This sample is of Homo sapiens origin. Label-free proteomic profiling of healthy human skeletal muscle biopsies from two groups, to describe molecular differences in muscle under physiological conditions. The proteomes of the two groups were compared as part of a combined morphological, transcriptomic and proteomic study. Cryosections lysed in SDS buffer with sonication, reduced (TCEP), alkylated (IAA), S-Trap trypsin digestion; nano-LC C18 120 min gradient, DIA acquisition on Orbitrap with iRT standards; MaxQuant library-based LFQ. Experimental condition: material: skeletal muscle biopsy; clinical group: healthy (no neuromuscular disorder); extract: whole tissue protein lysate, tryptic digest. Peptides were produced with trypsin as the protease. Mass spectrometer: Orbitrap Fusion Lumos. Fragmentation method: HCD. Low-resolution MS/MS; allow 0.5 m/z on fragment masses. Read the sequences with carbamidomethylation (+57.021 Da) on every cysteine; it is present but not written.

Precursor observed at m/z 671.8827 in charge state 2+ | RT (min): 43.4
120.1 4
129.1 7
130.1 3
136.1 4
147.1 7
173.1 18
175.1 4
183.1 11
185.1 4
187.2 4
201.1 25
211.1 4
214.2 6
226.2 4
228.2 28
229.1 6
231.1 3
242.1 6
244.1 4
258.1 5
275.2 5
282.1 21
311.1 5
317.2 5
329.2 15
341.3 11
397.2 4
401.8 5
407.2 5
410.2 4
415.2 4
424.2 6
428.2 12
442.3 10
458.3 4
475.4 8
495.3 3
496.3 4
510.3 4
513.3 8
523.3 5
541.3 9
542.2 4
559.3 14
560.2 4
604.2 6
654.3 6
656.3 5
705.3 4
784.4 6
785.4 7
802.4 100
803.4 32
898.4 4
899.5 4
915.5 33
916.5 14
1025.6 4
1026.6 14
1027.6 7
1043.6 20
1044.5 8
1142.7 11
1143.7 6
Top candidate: VTVQLPTESIQK
Match confidence: 0.99
Competing matches: nothing close
Mods: none | Formula: C59H103N15O20 | Precursor mass error: +0.3 ppm | Bond coverage: 9 of 11 | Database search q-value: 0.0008 | Organism: Homo sapiens | Neutral mass: 1341.751 Da | Order taken from the database: V1-T2, S9-I10
Fragment ions:
- y1, 147.1
- y2, 275.2
- y4, 475.4
- y5, 604.2
- y6, 705.3
- y7, 802.4
- y7++, 401.8
- y8, 915.5
- y9, 1043.6
- y10, 1142.7
- b2, 201.1
- b4, 428.2
- b5, 541.3
- y1-H2O, 129.1
- y2-NH3, 258.1
- y7-H2O, 784.4
- y7-NH3, 785.4
- y9-H2O, 1025.6
- y9-NH3, 1026.6
- b2-H2O, 183.1
- b3-H2O, 282.1
- b4-H2O, 410.2
- b5-H2O, 523.3
- a2, 173.1
- a5, 513.3
- b5 iso1, 542.2
- y7 iso1, 803.4
- y8 iso1, 916.5
- y9-NH3 iso1, 1027.6
- y9 iso1, 1044.5
- y10 iso1, 1143.7